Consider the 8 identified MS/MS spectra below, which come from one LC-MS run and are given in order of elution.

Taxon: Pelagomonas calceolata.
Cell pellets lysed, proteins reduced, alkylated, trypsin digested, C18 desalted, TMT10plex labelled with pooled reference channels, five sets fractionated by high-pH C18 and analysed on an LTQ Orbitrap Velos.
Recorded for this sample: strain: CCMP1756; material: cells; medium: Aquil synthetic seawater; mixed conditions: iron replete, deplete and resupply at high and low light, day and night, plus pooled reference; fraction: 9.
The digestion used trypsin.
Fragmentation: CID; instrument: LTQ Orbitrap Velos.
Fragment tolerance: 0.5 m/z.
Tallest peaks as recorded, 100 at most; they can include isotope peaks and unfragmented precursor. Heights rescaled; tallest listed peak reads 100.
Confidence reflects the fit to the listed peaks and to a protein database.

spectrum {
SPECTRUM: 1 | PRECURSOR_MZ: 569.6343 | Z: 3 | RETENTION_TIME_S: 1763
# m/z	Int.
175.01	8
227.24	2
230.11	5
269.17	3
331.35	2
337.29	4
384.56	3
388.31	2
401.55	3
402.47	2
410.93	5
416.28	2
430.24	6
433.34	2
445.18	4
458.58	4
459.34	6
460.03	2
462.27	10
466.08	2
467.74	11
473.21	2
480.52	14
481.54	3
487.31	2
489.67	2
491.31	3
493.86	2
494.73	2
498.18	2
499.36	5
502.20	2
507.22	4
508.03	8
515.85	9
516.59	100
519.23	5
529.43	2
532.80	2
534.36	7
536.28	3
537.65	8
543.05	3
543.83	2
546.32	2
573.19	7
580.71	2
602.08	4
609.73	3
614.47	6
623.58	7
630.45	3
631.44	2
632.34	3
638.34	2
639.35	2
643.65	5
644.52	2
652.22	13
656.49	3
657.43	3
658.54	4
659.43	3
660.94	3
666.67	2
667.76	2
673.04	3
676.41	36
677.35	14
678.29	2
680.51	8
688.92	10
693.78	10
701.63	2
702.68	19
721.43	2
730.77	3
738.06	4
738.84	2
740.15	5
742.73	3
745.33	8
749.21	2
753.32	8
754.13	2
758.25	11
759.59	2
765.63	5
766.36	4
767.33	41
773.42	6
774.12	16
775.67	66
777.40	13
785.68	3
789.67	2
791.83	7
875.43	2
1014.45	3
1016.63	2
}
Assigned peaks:
462.27: y4
676.41: y6
688.92: y12^2+
430.24: b2
516.59: b7^2+
652.22: b10^2+
702.68: b11^2+
767.33: b12^2+
693.78: b11-18^2+ or b11-17^2+
677.35: y6 13C
Proposed peptides:
- (tmt)-TVSRENDLTGTER [secure]
Molecular formula: C66[13C]4H120N21[15N]O27
Precursor mass error: +0.8 ppm
Bonds covered: 7 of 12
Order taken from the database: S3-D7, L8-T9

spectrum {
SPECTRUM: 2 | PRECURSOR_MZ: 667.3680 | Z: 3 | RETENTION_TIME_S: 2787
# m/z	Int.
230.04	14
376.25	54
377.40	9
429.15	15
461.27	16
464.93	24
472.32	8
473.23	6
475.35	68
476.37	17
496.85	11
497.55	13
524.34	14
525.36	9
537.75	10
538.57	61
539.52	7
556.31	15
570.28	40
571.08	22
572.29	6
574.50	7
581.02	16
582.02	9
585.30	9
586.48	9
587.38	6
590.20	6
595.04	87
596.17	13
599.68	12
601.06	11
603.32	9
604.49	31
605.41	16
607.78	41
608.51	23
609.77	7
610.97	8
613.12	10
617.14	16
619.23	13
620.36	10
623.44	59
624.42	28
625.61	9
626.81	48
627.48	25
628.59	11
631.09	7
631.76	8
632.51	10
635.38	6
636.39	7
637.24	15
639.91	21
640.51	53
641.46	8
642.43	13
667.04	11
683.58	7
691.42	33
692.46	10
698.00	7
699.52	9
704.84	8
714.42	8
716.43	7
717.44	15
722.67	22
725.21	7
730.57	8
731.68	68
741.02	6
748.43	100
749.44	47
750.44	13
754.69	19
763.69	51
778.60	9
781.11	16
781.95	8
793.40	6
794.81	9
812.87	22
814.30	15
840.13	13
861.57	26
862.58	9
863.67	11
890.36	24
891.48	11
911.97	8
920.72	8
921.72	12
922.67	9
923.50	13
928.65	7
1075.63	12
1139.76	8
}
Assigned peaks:
376.25: y1
475.35: y2
604.49: y3
691.42: y4
748.43: y5
861.57: y6
640.51: y10^2+
461.27: b6^2+
496.85: b7^2+
570.28: b8^2+
626.81: b9^2+
763.69: b12^2+
603.32: b3-17
812.87: b13^2+ or y13^2+
377.40: y1 13C
476.37: y2 13C
605.41: y3 13C
692.46: y4 13C
749.44: y5 13C
862.58: y6 13C
Proposed peptides:
- (tmt)-M(ox)RSTAEAFLGSEVK(tmt) [secure]
Molecular formula: C81[13C]8H148N20[15N]2O27S
Precursor mass error: +0.4 ppm
Bonds covered: 9 of 13
Order taken from the database: M1-T4, A5-E6

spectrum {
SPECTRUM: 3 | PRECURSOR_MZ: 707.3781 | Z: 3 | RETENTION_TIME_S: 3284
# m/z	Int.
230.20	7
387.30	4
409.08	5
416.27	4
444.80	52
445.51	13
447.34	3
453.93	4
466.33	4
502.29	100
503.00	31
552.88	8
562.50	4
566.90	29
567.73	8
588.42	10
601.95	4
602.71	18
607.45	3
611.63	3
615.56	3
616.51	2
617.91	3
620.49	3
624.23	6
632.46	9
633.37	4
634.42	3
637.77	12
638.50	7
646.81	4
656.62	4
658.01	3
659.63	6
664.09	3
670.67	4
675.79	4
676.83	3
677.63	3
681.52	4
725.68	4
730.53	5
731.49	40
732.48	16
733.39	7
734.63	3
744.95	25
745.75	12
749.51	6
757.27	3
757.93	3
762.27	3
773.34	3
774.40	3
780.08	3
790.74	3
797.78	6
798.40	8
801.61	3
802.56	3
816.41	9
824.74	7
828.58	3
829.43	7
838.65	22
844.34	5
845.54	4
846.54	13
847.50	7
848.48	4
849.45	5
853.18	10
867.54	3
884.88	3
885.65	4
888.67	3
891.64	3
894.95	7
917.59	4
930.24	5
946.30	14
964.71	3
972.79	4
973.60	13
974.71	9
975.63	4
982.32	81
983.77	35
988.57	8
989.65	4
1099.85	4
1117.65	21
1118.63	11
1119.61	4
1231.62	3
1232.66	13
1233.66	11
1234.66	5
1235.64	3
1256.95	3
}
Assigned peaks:
632.46: y5
731.49: y6
846.54: y7
917.59: y8
988.57: y9
1117.65: y10
1232.66: y11
853.18: y13^2+
416.27: b1
888.67: b3
444.80: b3^2+
502.29: b4^2+
566.90: b5^2+
602.71: b6^2+
637.77: b7^2+
744.95: b9^2+
973.60: b13^2+
633.37: y5 13C
732.48: y6 13C
847.50: y7 13C
989.65: y9 13C
1118.63: y10 13C
1233.66: y11 13C
Proposed peptides:
- (tmt)-WK(tmt)DDEAADVWIASR [secure]
Molecular formula: C90[13C]8H148N22[15N]2O28
Precursor mass error: +1.0 ppm
Bonds covered: 9 of 13
Order taken from the database: K2-D3, W10-S13

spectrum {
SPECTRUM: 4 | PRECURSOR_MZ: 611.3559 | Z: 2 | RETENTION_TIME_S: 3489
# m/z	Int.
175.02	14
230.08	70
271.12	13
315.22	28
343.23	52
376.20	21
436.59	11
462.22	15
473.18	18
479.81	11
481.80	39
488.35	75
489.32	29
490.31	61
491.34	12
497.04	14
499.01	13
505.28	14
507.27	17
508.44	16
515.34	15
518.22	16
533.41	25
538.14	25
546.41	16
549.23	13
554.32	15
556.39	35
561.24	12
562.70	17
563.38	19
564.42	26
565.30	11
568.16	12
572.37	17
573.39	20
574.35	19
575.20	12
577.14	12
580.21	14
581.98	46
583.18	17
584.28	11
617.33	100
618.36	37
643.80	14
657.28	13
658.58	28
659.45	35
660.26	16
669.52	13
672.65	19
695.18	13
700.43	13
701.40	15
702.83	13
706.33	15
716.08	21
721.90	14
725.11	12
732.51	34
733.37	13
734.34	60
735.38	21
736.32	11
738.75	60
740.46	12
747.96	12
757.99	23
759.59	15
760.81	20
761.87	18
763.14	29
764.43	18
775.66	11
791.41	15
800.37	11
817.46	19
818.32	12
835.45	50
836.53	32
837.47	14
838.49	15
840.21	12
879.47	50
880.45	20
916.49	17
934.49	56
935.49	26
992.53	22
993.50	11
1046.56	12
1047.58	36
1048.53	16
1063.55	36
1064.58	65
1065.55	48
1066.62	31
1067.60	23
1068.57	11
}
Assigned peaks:
175.02: y1
488.35: y4
617.33: y5
732.51: y6
879.47: y7
343.23: b1
490.31: b2
734.34: b4
835.45: b5
934.49: b6
1047.58: b7
271.12: y2-17
817.46: b5-18
916.49: b6-18
315.22: a1
462.22: a2
489.32: y4 13C
491.34: b2 13C
618.36: y5 13C
733.37: y6 13C
735.38: b4 13C
818.32: b5-18 13C
836.53: b5 13C
880.45: y7 13C
935.49: b6 13C
1048.53: b7 13C
Proposed peptides:
- (tmt)-LFDETVLR [secure]
Molecular formula: C53[13C]4H93N12[15N]O16
Precursor mass error: +0.4 ppm
Bonds covered: 7 of 7
From protein: glycine--tRNA ligase (PECAL_4P13450, A0A8J2WNC0)
Protein positions: 98-105
Order taken from the database: none

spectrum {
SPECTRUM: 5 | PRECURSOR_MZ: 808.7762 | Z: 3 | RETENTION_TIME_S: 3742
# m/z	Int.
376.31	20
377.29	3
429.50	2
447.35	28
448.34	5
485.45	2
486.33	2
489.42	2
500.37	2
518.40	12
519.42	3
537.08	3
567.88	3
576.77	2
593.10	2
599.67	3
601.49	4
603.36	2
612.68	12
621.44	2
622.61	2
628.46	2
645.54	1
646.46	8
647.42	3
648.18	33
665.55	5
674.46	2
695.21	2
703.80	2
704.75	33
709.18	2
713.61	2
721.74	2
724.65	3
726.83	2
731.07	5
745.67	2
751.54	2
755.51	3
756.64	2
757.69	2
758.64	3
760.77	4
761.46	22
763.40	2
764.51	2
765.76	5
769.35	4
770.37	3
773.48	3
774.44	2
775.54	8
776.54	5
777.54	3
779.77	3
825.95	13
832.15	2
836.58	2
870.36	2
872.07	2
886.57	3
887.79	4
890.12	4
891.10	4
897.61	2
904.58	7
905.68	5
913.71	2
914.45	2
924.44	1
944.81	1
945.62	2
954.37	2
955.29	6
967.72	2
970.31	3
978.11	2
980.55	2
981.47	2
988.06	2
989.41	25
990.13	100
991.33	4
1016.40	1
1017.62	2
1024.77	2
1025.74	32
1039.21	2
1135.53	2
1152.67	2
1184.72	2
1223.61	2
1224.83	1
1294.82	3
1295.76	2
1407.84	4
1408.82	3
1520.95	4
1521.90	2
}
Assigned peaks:
376.31: y1
447.35: y2
518.40: y3
646.46: y4
775.54: y5
904.58: y6
1017.62: y7
601.49: y9^2+
612.68: b9^2+
1294.82: b10
648.18: b10^2+
1407.84: b11
704.75: b11^2+
1520.95: b12
890.12: b14^2+
886.57: y6-18
773.48: b5-18
980.55: b16-18^2+
989.41: b16^2+ or b7
377.29: y1 13C
448.34: y2 13C
519.42: y3 13C
647.42: y4 13C
774.44: b5-18 13C
1295.76: b10 13C
1408.82: b11 13C
1521.90: b12 13C
Proposed peptides:
- (tmt)-MLETSPTYAALLEEQAAK(tmt) [secure]
Molecular formula: C102[13C]8H180N22[15N]2O34S
Precursor mass error: +1.8 ppm
Bonds covered: 9 of 17
From protein: EF-hand domain-containing protein (PECAL_2P21010, A0A8J2X090)
Protein positions: 431-448
Order taken from the database: M1-A9

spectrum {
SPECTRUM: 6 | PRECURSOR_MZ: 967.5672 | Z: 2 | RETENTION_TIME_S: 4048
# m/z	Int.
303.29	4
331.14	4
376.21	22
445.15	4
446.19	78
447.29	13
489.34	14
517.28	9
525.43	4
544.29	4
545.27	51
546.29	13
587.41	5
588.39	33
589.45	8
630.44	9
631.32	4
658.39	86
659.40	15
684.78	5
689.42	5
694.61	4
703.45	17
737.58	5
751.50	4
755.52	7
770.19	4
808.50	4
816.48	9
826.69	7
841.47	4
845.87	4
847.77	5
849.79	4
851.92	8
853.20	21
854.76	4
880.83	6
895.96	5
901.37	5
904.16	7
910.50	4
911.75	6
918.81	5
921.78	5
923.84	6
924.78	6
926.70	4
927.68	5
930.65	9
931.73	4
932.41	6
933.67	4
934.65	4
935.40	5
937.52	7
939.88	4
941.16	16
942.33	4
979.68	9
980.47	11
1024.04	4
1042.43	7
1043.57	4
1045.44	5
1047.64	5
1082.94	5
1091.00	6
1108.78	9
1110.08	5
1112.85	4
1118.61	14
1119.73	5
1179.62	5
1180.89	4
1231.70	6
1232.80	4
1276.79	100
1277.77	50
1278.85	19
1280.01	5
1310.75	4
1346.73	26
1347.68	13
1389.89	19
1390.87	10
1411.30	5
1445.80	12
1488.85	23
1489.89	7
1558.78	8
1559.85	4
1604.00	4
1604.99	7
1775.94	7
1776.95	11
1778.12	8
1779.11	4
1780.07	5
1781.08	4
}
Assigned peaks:
376.21: y1
489.34: y2
588.39: y3
703.45: y4
816.48: y5
979.68: y6
1108.78: y7
1179.62: y8
1276.79: y9
1389.89: y10
1488.85: y11
1604.00: y12
331.14: b1
446.19: b2
545.27: b3
658.39: b4
755.52: b5
1118.61: b8
1231.70: b9
1346.73: b10
1445.80: b11
1558.78: b12
737.58: b5-18
808.50: b6-18
937.52: b7-18
303.29: a1
517.28: a3
630.44: a4
447.29: b2 13C
546.29: b3 13C
589.45: y3 13C
659.40: b4 13C
1119.73: b8 13C
1232.80: b9 13C
1277.77: y9 13C
1347.68: b10 13C
1390.87: y10 13C
1489.89: y11 13C
1559.85: b12 13C
Proposed peptides:
- (tmt)-TDVLPAEYIDVLK(tmt) [secure]
Molecular formula: C84[13C]8H150N16[15N]2O26
Precursor mass error: +1.1 ppm
Bonds covered: 12 of 12
Order taken from the database: none

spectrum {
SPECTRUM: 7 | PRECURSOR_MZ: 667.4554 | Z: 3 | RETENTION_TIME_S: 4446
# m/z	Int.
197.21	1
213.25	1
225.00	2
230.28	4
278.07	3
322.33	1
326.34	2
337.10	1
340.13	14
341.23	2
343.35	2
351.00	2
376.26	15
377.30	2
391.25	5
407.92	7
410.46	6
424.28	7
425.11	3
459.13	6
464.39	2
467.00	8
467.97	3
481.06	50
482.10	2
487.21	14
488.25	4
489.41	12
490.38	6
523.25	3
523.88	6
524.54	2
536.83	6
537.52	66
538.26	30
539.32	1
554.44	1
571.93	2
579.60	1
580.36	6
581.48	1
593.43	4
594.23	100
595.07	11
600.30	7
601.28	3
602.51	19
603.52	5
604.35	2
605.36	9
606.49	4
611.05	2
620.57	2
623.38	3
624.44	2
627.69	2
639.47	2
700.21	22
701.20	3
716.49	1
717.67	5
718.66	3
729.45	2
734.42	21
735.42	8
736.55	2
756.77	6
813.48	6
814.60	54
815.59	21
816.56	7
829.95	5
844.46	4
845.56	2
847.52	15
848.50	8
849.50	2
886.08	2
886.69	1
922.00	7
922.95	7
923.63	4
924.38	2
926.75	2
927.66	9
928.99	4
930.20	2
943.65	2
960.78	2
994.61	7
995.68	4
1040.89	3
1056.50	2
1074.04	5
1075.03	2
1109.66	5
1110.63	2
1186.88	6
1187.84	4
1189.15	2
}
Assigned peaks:
376.26: y1
489.41: y2
602.51: y3
814.60: y5
407.92: y5^2+
927.66: y6
847.52: b3
481.06: b4^2+
537.52: b5^2+
1186.88: b6
594.23: b6^2+
700.21: b8^2+
943.65: b4-17
377.30: y1 13C
603.52: y3 13C
815.59: y5 13C
848.50: b3 13C
1187.84: b6 13C
Proposed peptides:
- (tmt)-IK(tmt)FLILPDLLK(tmt) [secure]
Molecular formula: C90[13C]12H173N16[15N]3O20
Precursor mass error: +1.3 ppm
Bonds covered: 7 of 10
From protein: Small nuclear ribonucleoprotein Sm D3 (PECAL_4P09980, A0A8J2SMY3)
Protein positions: 73-83
Order taken from the database: I1-F3, P7-D8

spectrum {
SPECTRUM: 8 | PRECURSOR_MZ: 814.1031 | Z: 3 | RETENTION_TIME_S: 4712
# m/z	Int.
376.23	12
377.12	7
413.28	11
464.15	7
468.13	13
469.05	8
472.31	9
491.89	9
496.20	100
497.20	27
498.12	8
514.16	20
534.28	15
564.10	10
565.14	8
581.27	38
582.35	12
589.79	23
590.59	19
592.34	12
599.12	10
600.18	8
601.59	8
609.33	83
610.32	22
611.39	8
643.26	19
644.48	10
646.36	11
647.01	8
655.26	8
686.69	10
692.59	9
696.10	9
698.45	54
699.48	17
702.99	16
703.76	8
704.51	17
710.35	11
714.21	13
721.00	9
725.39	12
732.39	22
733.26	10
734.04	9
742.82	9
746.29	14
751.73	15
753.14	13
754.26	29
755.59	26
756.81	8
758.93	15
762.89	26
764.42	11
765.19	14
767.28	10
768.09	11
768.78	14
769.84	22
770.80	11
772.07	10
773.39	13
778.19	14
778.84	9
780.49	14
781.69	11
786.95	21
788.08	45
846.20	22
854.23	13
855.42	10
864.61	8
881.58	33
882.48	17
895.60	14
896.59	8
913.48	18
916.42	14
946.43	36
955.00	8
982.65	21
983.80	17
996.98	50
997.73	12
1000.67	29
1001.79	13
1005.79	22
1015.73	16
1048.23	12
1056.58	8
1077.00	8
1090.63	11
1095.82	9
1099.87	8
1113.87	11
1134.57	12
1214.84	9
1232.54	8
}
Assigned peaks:
472.31: y4
601.59: y5
698.45: y6
913.48: y8
1000.67: y9
1113.87: y10
762.89: y14^2+
955.00: y18^2+
1005.79: y19^2+
1056.58: y20^2+
1099.87: y21^2+
732.39: b7
916.42: b9
721.00: b14^2+
764.42: b15^2+
1077.00: b21^2+
881.58: y17-18^2+
643.26: b6-18
699.48: y6 13C
733.26: b7 13C
1001.79: y9 13C
Proposed peptides:
- (ac)-AESTTEAALVQALISNTPEALLR [secure]
Molecular formula: C105H178N28O38
Precursor mass error: +0.7 ppm
Bonds covered: 13 of 22
Order taken from the database: A1-E2, E6-A7, A8-L9, V10-L13, N16-T17, A20-L21, L22-R23